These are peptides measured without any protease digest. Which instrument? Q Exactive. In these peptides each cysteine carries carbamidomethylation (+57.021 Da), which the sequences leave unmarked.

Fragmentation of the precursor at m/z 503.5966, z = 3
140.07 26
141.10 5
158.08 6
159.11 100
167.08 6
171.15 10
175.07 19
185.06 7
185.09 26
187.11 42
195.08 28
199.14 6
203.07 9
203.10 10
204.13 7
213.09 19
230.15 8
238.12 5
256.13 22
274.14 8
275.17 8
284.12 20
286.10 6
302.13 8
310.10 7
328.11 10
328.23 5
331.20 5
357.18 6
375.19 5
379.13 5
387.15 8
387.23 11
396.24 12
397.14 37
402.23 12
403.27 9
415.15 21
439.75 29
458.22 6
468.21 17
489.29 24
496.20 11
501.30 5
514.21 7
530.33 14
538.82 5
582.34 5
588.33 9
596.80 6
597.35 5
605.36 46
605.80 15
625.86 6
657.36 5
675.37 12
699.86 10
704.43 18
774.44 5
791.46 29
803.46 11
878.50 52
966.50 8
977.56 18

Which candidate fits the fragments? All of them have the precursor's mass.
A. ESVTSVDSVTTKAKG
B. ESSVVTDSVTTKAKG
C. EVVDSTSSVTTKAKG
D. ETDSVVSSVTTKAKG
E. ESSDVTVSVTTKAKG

D
How many b and y ions does each candidate match? 7 for A, 7 for B, 9 for C, 13 for D and 7 for E.

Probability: 0.99
Annotated peaks: int(VV-CO) 171.15 | int(SS) 175.07 | int(DS-H2O) 185.06 | y2-NH3+ 187.11 | int(VV) 199.14 | int(DS) 203.07 | a2+ 203.10 | y2+ 204.13 | b2-H2O+ 213.09 | int(TK) 230.15 | int(VSS-H2O) 256.13 | int(VSS) 274.14 | y3+ 275.17 | int(DSV-H2O) 284.12 | int(DSV) 302.13 | b3-H2O+ 328.11 | int(KAK) 328.23 | int(TTK) 331.20 | int(SSVT) 375.19 | y8-H2O++ 387.23 | y8++ 396.24 | int(TTKA) 402.23 | y4+ 403.27 | b4-H2O+ 415.15 | y9++ 439.75 | y10++ 489.29 | b5-H2O+ 514.21 | y11++ 538.82 | y12++ 582.34 | y6-NH3+ 588.33 | y6+ 605.36 | y7+ 704.43 | y8-NH3+ 774.44 | y8+ 791.46 | y9+ 878.50 | y10+ 977.56